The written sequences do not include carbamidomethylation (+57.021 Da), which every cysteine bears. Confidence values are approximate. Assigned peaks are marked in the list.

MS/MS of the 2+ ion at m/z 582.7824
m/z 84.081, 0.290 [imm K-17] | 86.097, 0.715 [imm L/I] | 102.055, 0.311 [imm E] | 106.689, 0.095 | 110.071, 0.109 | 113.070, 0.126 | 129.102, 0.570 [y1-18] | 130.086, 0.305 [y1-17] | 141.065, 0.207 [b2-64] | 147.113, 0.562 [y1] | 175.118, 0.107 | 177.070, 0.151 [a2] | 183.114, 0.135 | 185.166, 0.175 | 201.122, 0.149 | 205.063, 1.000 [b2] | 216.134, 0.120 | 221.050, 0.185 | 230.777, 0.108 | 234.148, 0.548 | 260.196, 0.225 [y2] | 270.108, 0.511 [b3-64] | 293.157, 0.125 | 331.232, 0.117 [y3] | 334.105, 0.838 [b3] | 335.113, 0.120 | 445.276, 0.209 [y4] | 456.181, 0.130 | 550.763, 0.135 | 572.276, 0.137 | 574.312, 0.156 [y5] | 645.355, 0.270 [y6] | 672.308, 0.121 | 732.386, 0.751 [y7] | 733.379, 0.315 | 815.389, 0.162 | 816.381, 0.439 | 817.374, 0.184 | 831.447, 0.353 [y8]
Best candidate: M(+15.99)GEVSAENALK
Probability: 0.99
Other possibilities: none
Chemical formula: C47H81N13O19S; Calculated mass: 1163.5492 Da; Share of listed intensity explained: 67%; Bond coverage: 9 of 10; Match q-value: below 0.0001; Protein: Dihydrolipoyl dehydrogenase (lpdA, A0A0H2ZLP5); Protein positions: 418-428; Taxon: Streptococcus pneumoniae; Measured neutral mass: 1163.550 Da

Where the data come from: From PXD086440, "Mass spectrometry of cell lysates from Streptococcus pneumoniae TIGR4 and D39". The study covers Streptococcus pneumoniae TIGR4 and Streptococcus pneumoniae D39. Cell lysates of Streptococcus pneumoniae strains TIGR4, a TIGR4 prp deletion mutant and D39 were fractionated by size-exclusion chromatography to identify an unknown protease. Protein bands from SDS-PAGE of the collected fractions were excised and identified by LC-MS/MS. Conditions of this sample: strain: TIGR4; genotype: wild type; material: cell lysate; extract: size-exclusion fractions 4-5, >10 kDa, SDS-PAGE band. Protein cleavage by trypsin. Measurements were performed with Q Exactive HF as the instrument.